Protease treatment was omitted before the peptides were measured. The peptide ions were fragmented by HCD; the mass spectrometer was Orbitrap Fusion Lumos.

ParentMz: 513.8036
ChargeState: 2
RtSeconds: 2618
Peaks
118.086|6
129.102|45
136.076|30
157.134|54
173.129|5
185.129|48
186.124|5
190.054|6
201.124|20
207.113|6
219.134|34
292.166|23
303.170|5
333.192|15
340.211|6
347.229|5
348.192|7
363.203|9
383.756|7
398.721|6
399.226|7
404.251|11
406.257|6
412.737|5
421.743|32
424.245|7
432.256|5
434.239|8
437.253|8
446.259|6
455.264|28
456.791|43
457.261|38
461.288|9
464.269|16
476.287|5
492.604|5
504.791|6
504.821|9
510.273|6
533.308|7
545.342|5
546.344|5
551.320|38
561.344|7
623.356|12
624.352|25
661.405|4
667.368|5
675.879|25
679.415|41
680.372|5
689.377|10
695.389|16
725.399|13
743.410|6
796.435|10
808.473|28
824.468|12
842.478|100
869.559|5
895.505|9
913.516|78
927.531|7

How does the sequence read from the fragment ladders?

The precursor ion (m/z 513.8036, charge 2+) has a neutral mass of 1025.593 Da.

The y series goes from the C-terminus, and its starting value is water plus a proton (19.018):
y1 118.086: +99.068 = V
y2 219.134: +101.048 = T
y3 347.229: +128.095 = K
y4 404.251: +57.022 = G
y5 551.320: +147.069 = F
y6 679.415: +128.095 = K
y7 842.478: +163.063 = Y
y8 913.516: +71.038 = A
What remains between the final y ion and the whole peptide (MH+)? 113.08 = L/I

From a start of one proton (1.007), the b ions read from the N-terminal end:
b2 185.129: +184.122 = a gap that could be A + L/I
b3 348.192: +163.063 = Y
b4 476.287: +128.095 = K
b5 623.356: +147.069 = F
b6 680.372: +57.016 = G
b7 808.473: +128.101 = K
Remainder from the last b ion to MH+ minus water: 200.12 = a gap that could be L/I + S, or T + V

The matched peptide reads IAYKFGKTV and has a calculated mass of 1025.591 Da. Caveat: nothing in these steps tells L from I.

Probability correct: 99%
Ion assignments: 118.09 y1, 219.13 y2, 347.23 y3, 404.25 y4, 551.32 y5, 679.42 y6, 340.21 y6++, 842.48 y7, 421.74 y7++, 913.52 y8, 457.26 y8++, 185.13 b2, 348.19 b3, 476.29 b4, 623.36 b5, 680.37 b6, 808.47 b7, 455.26 b8++, 201.12 y2-H2O, 533.31 y5-H2O, 661.41 y6-H2O, 824.47 y7-H2O, 412.74 y7-H2O++, 895.51 y8-H2O, 446.26 b8-H2O++, 157.13 a2, 186.12 internal-GK, 292.17 internal-YK, 333.19 internal-KFG, 363.20 internal-AYK, 434.24 internal-FGKT, 461.29 internal-KFGK, 510.27 internal-AYKF, 136.08 imm. Y